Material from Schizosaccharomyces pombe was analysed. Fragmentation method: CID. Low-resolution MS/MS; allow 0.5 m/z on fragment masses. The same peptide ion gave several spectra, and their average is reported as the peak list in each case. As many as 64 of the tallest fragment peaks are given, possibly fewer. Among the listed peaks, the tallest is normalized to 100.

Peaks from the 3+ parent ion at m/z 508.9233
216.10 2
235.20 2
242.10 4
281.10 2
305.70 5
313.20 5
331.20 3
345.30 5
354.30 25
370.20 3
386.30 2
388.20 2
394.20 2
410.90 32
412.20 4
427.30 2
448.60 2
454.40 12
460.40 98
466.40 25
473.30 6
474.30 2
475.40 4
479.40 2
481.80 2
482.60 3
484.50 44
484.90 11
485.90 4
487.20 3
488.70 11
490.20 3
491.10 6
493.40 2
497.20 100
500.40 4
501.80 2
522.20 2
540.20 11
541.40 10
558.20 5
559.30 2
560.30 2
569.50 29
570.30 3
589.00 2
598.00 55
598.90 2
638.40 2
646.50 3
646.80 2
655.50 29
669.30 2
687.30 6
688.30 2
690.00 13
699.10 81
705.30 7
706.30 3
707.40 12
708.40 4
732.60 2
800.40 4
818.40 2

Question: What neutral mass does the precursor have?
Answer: From (m/z − 1.00728) × 3 we get 1523.748 Da.

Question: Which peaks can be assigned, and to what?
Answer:
m/z 313.20: b4-H2O
m/z 331.20: b4
m/z 354.30: y6 2+
m/z 370.20: b5-H2O
m/z 410.90: y7 2+
m/z 466.40: y13 3+
m/z 473.30: y4
m/z 474.30: y4 M+1
m/z 484.50: y8 2+
m/z 540.20: b7-H2O
m/z 558.20: b7
m/z 569.50: y10 2+
m/z 598.00: y11 2+
m/z 655.50: y12 2+
m/z 690.00: y13-H2O 2+
m/z 699.10: y13 2+
m/z 705.30: b8
m/z 706.30: b8 M+1
m/z 707.40: y6
m/z 708.40: y6 M+1

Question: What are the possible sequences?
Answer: GASDGGLFIPHSPNR
Match confidence: 99%
Close rivals: nothing close